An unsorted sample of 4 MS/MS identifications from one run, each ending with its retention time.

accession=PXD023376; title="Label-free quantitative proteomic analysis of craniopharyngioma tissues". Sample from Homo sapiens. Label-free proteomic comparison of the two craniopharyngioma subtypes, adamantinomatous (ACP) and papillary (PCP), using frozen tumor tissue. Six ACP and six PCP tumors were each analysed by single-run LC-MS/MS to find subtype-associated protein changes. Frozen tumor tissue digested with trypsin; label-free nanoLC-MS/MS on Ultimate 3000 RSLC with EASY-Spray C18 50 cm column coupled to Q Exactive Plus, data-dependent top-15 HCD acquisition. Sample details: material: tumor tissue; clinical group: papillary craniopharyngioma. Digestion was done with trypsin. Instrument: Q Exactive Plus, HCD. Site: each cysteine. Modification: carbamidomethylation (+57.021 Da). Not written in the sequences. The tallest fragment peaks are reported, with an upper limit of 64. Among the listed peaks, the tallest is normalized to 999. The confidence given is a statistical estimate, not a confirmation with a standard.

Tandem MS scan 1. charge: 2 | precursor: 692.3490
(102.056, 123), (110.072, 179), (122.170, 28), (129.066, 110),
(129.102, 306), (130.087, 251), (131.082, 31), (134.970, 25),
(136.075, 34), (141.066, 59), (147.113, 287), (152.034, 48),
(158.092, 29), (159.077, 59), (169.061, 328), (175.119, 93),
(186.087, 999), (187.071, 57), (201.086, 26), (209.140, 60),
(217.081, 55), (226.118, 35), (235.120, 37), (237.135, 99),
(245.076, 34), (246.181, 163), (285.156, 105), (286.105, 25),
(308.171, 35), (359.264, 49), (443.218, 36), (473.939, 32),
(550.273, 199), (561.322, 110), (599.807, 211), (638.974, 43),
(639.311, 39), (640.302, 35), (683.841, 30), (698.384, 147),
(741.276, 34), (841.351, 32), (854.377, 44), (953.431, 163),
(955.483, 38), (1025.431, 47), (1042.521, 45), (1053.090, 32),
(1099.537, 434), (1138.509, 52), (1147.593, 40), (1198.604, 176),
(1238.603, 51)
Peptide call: GQVGSEQHSDIVK (secure)
Assigned peaks: imm(E) = 102.056 | imm(H) = 110.072 | y1-H2O+ = 129.102 | y1-NH3+ = 130.087 | y1+ = 147.113 | a2+ = 158.092 | b2-NH3+ = 169.061 | b2+ = 186.087 | internal SE = 217.081 | y2+ = 246.181 | b3+ = 285.156 | y3+ = 359.264 | y10++ = 550.273 | y5+ = 561.322 | y11++ = 599.807 | precursor-NH3++ = 683.841 | y6+ = 698.384 | y8+ = 955.483 | b10+ = 1025.431 | y9+ = 1042.521 | y10+ = 1099.537 | b11+ = 1138.509 | y11+ = 1198.604
RT (min): 19.9

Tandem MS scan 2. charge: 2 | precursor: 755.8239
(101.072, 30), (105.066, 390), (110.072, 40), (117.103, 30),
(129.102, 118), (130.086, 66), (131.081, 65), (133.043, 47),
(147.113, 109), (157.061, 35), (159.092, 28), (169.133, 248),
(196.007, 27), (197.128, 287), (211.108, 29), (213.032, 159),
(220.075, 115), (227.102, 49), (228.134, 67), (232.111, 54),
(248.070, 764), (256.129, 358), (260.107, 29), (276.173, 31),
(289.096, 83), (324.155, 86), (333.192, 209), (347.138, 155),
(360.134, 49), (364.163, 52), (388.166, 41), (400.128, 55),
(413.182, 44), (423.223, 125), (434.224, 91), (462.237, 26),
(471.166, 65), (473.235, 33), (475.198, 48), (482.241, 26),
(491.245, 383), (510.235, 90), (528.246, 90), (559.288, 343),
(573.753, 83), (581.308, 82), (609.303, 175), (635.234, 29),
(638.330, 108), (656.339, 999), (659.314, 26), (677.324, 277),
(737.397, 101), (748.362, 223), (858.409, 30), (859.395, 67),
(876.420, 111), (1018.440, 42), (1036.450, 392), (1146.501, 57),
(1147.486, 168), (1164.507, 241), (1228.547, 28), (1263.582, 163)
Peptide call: SCVQCQAWGTGEK (secure)
Assigned peaks: imm(Q) = 101.072 | y1-H2O+ = 129.102 | y1-NH3+ = 130.086 | imm(C(cam)) = 133.043 | y1+ = 147.113 | imm(W) = 159.092 | a2+ = 220.075 | internal VQ = 228.134 | internal CV-CO = 232.111 | b2+ = 248.070 | internal CV = 260.107 | internal QC = 289.096 | b3+ = 347.138 | internal CQA = 360.134 | internal CVQ = 388.166 | y4+ = 434.224 | y5-H2O+ = 473.235 | b4+ = 475.198 | y5+ = 491.245 | y10-H2O++ = 573.753 | y6-H2O+ = 659.314 | y6+ = 677.324 | y7+ = 748.362 | y8-H2O+ = 858.409 | y8-NH3+ = 859.395 | y8+ = 876.420 | y9-H2O+ = 1018.440 | y9+ = 1036.450 | y10-H2O+ = 1146.501 | y10-NH3+ = 1147.486 | y10+ = 1164.507 | y11+ = 1263.582
RT (min): 30.4

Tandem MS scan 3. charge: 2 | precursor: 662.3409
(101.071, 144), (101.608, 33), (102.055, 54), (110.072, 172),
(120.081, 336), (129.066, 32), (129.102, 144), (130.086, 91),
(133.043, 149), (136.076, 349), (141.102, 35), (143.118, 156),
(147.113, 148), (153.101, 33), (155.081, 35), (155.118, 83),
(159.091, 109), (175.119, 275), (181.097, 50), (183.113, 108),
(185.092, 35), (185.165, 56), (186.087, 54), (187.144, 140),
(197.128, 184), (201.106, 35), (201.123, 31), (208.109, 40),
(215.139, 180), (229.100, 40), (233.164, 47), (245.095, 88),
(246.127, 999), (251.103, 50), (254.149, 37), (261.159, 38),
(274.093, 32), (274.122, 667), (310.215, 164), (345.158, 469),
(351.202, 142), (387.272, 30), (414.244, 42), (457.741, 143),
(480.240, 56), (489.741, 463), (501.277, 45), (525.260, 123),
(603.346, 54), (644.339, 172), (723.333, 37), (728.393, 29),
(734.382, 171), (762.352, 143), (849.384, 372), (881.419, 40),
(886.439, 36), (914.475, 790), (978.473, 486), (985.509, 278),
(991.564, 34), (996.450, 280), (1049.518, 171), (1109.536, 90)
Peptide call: LTLFSTCSPAAR (secure)
Assigned peaks: imm(F) = 120.081 | imm(C(cam)) = 133.043 | y1+ = 175.119 | a2+ = 187.144 | b2-H2O+ = 197.128 | b2+ = 215.139 | b3-H2O+ = 310.215 | y4+ = 414.244 | y5+ = 501.277 | y7+ = 762.352 | y8+ = 849.384 | y9+ = 996.450 | y10+ = 1109.536
RT (min): 78.0

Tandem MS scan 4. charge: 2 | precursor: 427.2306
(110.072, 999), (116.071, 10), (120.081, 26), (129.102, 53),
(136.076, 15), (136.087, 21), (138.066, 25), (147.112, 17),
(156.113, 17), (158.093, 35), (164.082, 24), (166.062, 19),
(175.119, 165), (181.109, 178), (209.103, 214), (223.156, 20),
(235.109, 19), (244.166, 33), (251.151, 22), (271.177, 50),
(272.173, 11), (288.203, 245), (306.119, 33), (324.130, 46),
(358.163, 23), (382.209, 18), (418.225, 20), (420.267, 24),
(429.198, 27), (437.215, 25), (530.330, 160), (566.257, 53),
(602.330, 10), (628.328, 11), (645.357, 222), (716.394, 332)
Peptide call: HADLEIR (secure)
Assigned peaks: imm(H) = 110.072 | y1-NH3+ = 158.093 | y1+ = 175.119 | a2+ = 181.109 | b2+ = 209.103 | y2-NH3+ = 271.177 | y2+ = 288.203 | b3-H2O+ = 306.119 | b3+ = 324.130 | internal DLE = 358.163 | precursor-H2O++ = 418.225 | internal ADLE = 429.198 | b4+ = 437.215 | y4+ = 530.330 | b5+ = 566.257 | y5-NH3+ = 628.328 | y5+ = 645.357 | y6+ = 716.394
RT (min): 25.1